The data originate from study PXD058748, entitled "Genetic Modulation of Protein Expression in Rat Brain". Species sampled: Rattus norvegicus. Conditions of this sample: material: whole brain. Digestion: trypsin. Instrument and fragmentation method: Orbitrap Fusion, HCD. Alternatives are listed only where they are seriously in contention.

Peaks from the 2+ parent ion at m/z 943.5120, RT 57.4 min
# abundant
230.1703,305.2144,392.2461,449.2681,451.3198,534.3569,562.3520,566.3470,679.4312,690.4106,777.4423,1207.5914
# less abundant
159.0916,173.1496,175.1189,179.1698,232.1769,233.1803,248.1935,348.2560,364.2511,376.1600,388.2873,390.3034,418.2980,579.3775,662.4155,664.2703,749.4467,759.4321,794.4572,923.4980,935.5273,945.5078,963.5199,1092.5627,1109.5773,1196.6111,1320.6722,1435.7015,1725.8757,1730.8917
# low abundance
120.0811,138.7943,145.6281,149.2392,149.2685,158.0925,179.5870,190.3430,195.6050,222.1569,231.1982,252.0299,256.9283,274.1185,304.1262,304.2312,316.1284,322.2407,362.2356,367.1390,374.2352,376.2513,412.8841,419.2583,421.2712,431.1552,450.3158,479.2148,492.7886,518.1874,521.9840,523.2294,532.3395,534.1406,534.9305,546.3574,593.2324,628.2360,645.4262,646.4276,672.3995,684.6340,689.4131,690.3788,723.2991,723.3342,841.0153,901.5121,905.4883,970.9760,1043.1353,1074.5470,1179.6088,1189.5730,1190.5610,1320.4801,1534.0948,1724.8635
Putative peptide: [+304.2071]-SGLQSWEDIDK[+304.2071]
Est. probability: 0.99
Next best: nothing close
Chemical formula: C71[13C]14H134N16[15N]4O27
Theoretical neutral mass: 1885.0078 Da
Error: +0.9 ppm
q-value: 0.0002
Protein match: Tubulin-specific chaperone cofactor E-like protein (Tbcel, Q5PQJ7)
Location: 237-247
Protein's organism: Rattus norvegicus
Measured neutral mass: 1885.009 Da
Order not fixed by the main ion series: none
Peak annotations: 159.09 (Imm-W), 274.12 (SW internal), 305.21 (cleaved tag), 316.13 (WE internal), 364.25 (a1), 392.25 (b1), 421.27 (a2), 431.16 (WED internal), 449.27 (b2), 451.32 (y1), 518.19 (SWED internal), 534.36 (a3), 562.35 (b3), 566.35 (y2), 662.42 (a4), 672.40 (b4-18), 679.43 (y3), 690.41 (b4), 749.45 (a5), 759.43 (b5-18), 777.44 (b5), 794.46 (y4), 905.49 (y5-18), 923.50 (y5), 935.53 (a6), 945.51 (b6-18), 963.52 (b6), 1074.55 (b7-18), 1092.56 (b7), 1109.58 (y6), 1189.57 (b8-18), 1190.56 (b8-17), 1196.61 (y7), 1207.59 (b8), 1320.67 (b9), 1435.70 (b10)